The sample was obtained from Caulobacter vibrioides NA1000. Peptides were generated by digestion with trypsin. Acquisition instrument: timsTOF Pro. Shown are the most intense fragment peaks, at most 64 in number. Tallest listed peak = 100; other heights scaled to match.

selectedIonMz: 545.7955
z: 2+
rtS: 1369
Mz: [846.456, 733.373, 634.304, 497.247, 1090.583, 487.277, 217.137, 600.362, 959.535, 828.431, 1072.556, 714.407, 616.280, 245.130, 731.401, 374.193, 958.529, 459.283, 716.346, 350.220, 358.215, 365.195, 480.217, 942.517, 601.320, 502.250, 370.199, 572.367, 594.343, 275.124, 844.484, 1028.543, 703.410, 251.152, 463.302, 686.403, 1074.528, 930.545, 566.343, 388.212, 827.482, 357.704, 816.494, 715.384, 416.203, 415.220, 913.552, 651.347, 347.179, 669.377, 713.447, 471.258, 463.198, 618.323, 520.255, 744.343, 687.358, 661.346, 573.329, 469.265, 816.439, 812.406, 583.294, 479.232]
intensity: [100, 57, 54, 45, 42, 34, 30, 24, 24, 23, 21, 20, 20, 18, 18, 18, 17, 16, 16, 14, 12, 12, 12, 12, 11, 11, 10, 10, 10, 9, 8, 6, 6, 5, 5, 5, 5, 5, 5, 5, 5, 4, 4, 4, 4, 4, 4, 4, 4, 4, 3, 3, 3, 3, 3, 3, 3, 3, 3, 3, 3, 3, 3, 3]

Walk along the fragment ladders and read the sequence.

The 2+ precursor at m/z 545.7955 corresponds to a neutral mass of 1089.576 Da.

y ions, from the C-terminus, starting at water plus a proton (19.018):
y 497.247: +478.229 = residues left unassigned
y 634.304: +137.057 = H
y 733.373: +99.069 = V
y 846.456: +113.083 = L/I
y 959.535: +113.079 = L/I
Remainder from the last y ion to MH+: 131.05 = M

b series, N-terminal residue first, counted from a proton (1.007):
b2 245.130: +244.123 = a gap (could be F + P, or L/I + M, in either order)
b3 358.215: +113.085 = L/I
b5 594.343: +236.128 = a gap (could be H + V, in either order)
b6 731.401: +137.058 = H
b7 844.484: +113.083 = L/I
b8 958.529: +114.045 = N
The whole peptide (MH+ - H2O) lies 114.04 above the last b ion, matching N

We match the spectrum to MIIVHHLNN, calculated mass 1089.575 Da. The ladders do not distinguish L from I.

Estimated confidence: confident
Fragment assignments: 217.14 is a_2, 245.13 is b_2, 251.15 is internal HL, 275.12 is internal HH, 350.22 is internal IVH, 358.22 is b_3, 365.20 is internal HLN, 374.19 is internal VHH, 415.22 is y_7-17^2, 463.30 is internal IIVH, 471.26 is b_8-17^2, 479.23 is y_4-18, 480.22 is y_4-17, 487.28 is internal IVHH, 497.25 is y_4, 502.25 is internal HHLN, 566.34 is a_5, 594.34 is b_5, 634.30 is y_5, 703.41 is a_6, 716.35 is y_6-17, 731.40 is b_6, 733.37 is y_6, 816.49 is a_7, 844.48 is b_7, 846.46 is y_7, 942.52 is y_8-17, 958.53 is b_8, 959.54 is y_8, 1090.58 is precursor